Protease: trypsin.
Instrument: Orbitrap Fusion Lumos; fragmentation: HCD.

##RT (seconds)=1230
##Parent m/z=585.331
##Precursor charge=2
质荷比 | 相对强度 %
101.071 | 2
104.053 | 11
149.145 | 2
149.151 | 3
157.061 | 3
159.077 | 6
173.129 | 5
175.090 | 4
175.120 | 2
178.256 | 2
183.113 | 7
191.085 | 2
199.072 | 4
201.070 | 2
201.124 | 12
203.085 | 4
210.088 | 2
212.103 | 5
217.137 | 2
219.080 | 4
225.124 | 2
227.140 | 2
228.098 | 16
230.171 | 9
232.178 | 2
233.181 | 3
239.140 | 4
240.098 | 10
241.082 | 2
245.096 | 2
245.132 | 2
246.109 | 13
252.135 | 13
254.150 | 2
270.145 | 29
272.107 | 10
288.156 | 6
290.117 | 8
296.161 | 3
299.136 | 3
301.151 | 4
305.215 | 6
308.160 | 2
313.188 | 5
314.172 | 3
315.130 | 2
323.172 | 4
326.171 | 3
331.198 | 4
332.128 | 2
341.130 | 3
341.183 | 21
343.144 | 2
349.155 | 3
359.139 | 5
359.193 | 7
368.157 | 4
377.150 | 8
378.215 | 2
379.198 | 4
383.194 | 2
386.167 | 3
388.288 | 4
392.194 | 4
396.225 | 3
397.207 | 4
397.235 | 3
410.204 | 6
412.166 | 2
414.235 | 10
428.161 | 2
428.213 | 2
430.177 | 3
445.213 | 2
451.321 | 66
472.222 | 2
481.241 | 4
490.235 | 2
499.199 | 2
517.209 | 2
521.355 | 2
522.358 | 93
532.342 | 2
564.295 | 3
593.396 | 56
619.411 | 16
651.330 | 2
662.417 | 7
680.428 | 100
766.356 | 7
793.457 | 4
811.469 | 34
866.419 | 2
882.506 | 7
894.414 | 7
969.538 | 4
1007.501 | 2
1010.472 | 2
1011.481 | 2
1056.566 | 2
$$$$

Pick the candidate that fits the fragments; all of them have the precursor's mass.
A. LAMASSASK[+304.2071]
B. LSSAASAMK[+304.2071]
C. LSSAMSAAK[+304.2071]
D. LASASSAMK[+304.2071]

C (LSSAMSAAK[+304.2071]). Compare the matched b and y ions: 2 for A, 8 for B, 12 for C and 3 for D.

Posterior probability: 99%
Fragment assignments: 104.053 (imm(M)), 159.077 (int. SA), 173.129 (a(2)), 175.090 (int. AM-CO), 183.113 (b(2)-H2O), 191.085 (int. MS-CO), 201.070 (int. MS-H2O), 201.124 (b(2)), 203.085 (int. AM), 219.080 (int. MS), 228.098 (int. SSA-H2O), 246.109 (int. SSA), 270.145 (b(3)-H2O), 272.107 (int. SAM-H2O), 288.156 (b(3)), 290.117 (int. SAM), 305.215 (cleaved tag), 331.198 (a(4)), 341.183 (b(4)-H2O), 359.193 (b(4)), 377.150 (int. SSAM), 397.235 (y(5)-H2O++), 451.321 (y(1)), 472.222 (b(5)-H2O), 490.235 (b(5)), 522.358 (y(2)), 593.396 (y(3)), 662.417 (y(4)-H2O), 680.428 (y(4)), 793.457 (y(5)-H2O), 811.469 (y(5)), 882.506 (y(6)), 969.538 (y(7)), 1056.566 (y(8))